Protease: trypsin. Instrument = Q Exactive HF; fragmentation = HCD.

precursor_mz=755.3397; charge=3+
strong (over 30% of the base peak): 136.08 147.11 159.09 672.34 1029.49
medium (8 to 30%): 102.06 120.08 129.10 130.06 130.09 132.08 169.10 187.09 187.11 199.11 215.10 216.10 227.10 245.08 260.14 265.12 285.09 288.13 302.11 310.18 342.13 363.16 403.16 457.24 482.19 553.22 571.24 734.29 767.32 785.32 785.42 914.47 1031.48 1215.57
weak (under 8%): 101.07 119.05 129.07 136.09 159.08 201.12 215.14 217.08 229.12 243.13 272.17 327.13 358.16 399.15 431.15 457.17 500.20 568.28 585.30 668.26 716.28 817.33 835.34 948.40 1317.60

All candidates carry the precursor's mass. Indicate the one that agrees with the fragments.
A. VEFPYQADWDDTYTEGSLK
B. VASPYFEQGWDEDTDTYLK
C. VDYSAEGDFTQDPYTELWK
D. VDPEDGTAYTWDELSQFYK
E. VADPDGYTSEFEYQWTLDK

D fits best.

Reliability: almost certain, 99%
What each peak is:
immonium Q: 101.07
immonium E: 102.06
immonium F: 120.08
y1-H2O: 129.10
y1-NH3: 130.09
immonium Y: 136.08
y1: 147.11
internal GT: 159.08
immonium W: 159.09
a2: 187.11
internal PE-CO: 199.11
internal LS: 201.12
b2: 215.10
internal EL-CO: 215.14
internal SQ: 216.10
internal ED-CO: 217.08
internal PE: 227.10
internal EL: 243.13
internal ED: 245.08
internal TW-CO: 260.14
internal YT: 265.12
internal TW: 288.13
internal WD: 302.11
y2: 310.18
internal DPE: 342.13
internal DEL: 358.16
internal SQF: 363.16
internal PEDG: 399.15
internal TWD: 403.16
internal WDE: 431.15
y3: 457.24
internal PEDGT: 500.20
internal PEDGTA: 571.24
y4: 585.30
y5: 672.34
b8-H2O: 767.32
b8: 785.32
y6: 785.42
y7: 914.47
b9: 948.40
y8: 1029.49
y9: 1215.57